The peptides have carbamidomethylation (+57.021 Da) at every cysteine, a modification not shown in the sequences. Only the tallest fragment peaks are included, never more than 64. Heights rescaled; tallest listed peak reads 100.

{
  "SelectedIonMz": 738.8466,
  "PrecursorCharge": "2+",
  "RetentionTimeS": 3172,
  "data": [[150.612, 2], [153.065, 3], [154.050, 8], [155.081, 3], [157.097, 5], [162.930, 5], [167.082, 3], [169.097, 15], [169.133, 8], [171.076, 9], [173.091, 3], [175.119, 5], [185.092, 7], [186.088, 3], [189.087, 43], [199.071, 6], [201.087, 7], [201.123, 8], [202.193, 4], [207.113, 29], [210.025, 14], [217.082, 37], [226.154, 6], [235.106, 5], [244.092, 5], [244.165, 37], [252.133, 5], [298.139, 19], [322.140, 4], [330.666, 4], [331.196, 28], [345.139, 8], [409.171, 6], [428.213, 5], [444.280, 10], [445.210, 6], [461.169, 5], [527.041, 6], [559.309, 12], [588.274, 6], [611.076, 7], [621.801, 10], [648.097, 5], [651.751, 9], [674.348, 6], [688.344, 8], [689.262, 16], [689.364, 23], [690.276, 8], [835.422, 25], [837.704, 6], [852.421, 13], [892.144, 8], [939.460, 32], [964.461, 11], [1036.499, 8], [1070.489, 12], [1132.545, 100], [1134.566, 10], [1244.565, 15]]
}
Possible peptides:
1. SEQPAEFEDISPK - 99%
Modified residues: none
Elemental formula: C64H97N15O25
Precursor mass error: +0.4 ppm
Explained intensity: 57%
Bond coverage: 9 of 12
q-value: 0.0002
Neutral mass: 1475.679 Da
Peak labels:
y2: 244.165
y3: 331.196
y4: 444.280
y5: 559.309
y6: 688.344
y7: 835.422
y8: 964.461
y10: 1132.545
b2: 217.082
b3: 345.139
y2-H2O: 226.154
y11-H2O²⁺: 621.801
b2-H2O: 199.071
a2: 189.087
internal SP-CO: 157.097
internal SP-H2O: 167.082
internal PA: 169.097
internal AE-CO: 173.091
internal SP: 185.092
internal AE: 201.087
internal IS: 201.123
internal PAE: 298.139
internal PAEF: 445.210

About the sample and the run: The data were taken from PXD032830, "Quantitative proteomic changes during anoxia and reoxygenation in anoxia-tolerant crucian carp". Sample details: organism: Carassius carassius. Enzyme: trypsin. Tandem mass spectra were obtained on Q Exactive.